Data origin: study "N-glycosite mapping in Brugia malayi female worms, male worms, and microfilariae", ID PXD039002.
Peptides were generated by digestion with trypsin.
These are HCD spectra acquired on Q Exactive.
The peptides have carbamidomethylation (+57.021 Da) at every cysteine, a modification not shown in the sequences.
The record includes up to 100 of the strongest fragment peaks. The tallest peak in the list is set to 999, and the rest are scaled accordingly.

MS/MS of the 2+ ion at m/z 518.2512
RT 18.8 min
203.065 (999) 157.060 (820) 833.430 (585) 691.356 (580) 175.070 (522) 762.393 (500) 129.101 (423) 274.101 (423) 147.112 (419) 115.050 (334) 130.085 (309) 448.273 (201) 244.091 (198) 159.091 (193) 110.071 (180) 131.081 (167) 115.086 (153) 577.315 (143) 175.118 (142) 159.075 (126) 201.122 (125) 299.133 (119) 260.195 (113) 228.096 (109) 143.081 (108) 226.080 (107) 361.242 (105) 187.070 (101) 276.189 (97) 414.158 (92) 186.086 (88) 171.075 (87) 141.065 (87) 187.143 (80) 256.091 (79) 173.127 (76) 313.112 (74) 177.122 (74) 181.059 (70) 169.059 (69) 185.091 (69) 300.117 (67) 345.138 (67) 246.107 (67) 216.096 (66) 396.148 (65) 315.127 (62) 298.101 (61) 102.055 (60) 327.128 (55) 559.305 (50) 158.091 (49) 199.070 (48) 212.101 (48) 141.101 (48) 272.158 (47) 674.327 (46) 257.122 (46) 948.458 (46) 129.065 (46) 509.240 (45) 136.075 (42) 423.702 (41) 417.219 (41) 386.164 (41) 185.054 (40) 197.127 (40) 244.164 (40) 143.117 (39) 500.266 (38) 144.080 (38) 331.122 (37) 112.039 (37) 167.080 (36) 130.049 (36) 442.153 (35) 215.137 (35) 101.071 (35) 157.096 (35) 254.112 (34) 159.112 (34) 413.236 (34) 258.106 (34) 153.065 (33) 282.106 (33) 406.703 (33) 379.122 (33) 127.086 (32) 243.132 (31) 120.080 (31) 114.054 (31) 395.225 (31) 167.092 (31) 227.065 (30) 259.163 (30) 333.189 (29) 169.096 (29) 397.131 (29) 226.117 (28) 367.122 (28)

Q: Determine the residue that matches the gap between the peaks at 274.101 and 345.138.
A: Here the gap is 71.037, a match for alanine (A) with its residue mass of 71.037.

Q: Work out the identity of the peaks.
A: 147.112 = y1, 260.195 = y2, 361.242 = y3, 448.273 = y4, 577.315 = y5, 691.356 = y6, 762.393 = y7, 833.430 = y8, 417.219 = y8++, 948.458 = y9, 203.065 = b2, 274.101 = b3, 345.138 = b4, 129.101 = y1-H2O, 130.085 = y1-NH3, 559.305 = y5-H2O, 674.327 = y6-NH3, 185.054 = b2-H2O, 256.091 = b3-H2O, 327.128 = b4-H2O, 442.153 = b5-NH3, 175.070 = a2, 246.107 = a3, 509.240 = precursor-H2O++, 115.086 = AA-CO internal, 143.081 = AA internal, 158.091 = AN-CO internal, 159.075 = DA-CO internal, 186.086 = AN internal, 187.070 = DA internal, 187.143 = TI-CO internal, 197.127 = TI-H2O internal, 215.137 = TI internal, 216.096 = NE-CO internal, 226.080 = NE-H2O internal, 244.091 = NE internal, 257.122 = AAN internal, 258.106 = DAA internal, 313.112 = NES-H2O internal, 315.127 = ANE internal, 331.122 = NES internal, 386.164 = AANE internal, 102.055 = imm. E

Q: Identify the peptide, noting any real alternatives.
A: SDAANESTIK (confident, 99%)

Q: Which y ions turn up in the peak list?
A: y1, y2, y3, y4, y5, y6, y7, y8 and y9.

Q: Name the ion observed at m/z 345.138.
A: m/z 345.138 is due to b4, that is, the first 4 residues (SDAA), charge 1+.